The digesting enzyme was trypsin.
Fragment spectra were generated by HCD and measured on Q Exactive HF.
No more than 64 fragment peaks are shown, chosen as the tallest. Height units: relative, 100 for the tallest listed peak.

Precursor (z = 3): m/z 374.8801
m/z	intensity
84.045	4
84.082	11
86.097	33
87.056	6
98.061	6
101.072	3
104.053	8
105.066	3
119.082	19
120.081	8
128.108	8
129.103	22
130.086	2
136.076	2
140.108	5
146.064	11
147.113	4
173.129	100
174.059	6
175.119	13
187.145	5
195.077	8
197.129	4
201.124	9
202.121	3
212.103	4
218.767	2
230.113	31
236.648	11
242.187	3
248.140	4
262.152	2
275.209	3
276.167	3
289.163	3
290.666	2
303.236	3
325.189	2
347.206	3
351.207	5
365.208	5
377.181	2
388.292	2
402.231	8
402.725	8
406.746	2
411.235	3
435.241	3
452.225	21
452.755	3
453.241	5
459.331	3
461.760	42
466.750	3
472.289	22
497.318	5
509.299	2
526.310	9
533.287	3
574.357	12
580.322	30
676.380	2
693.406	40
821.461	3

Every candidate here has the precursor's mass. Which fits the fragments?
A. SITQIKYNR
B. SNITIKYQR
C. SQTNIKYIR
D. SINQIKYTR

A.

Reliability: confident
Marked peaks:
175.119: y1 +R
289.163: y2 +N
452.225: y3 +Y
580.322: y4 +K
290.666: y4^2
693.406: y5 +I
347.206: y5^2
821.461: y6 +Q
411.235: y6^2
461.760: y7^2 +T
201.124: b2 +SI
676.380: y5-17
402.725: y6-17^2
452.755: y7-18^2
509.299: y8-18^2
173.129: a2
202.121: int(TQ-28)
212.103: int(TQ-18)
230.113: int(TQ)
242.187: int(IK)
84.045: imm Q-17
84.082: imm K-17
86.097: imm L/I
87.056: imm N
101.072: imm Q
136.076: imm Y